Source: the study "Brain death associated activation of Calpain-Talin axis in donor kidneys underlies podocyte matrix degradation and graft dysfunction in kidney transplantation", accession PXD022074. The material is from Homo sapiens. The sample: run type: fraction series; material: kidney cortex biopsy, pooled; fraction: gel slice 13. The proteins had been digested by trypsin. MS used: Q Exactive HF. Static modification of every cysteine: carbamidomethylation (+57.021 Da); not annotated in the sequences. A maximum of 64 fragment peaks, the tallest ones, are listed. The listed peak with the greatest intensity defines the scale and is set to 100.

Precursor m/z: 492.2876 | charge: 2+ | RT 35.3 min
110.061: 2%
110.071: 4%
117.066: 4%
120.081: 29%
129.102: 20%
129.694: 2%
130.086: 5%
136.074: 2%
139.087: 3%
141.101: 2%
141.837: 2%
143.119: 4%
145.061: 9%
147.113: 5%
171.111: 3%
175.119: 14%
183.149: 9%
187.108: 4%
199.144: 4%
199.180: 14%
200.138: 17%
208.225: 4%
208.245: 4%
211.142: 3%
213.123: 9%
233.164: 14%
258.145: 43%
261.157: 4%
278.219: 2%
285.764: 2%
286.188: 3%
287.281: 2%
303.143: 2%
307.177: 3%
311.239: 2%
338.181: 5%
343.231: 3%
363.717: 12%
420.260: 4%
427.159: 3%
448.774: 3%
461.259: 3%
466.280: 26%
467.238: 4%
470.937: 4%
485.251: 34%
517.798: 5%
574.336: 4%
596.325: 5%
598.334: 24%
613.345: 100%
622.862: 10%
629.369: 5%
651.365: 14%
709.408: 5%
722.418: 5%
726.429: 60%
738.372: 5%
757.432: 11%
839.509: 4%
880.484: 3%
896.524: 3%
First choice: SGLIFYRK (confidence 0.99)
Chemical formula: C47H74N12O11; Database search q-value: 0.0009; Protein match: Serine hydroxymethyltransferase, mitochondrial (SHMT2, P34897); Position in protein: 287-294; Species: Homo sapiens; Precursor neutral mass: 982.561 Da
Identified fragments:
m/z 147.113: y1
m/z 466.280: y3
m/z 613.345: y4
m/z 307.177: y4++
m/z 726.429: y5
m/z 363.717: y5++
m/z 839.509: y6
m/z 420.260: y6++
m/z 896.524: y7
m/z 448.774: y7++
m/z 145.061: b2
m/z 258.145: b3
m/z 129.102: y1-H2O
m/z 130.086: y1-NH3
m/z 286.188: y2-NH3
m/z 596.325: y4-NH3
m/z 709.408: y5-NH3
m/z 117.066: a2
m/z 233.164: int. IF-CO
m/z 261.157: int. IF
m/z 467.238: int. FYR
m/z 120.081: immonium F
m/z 136.074: immonium Y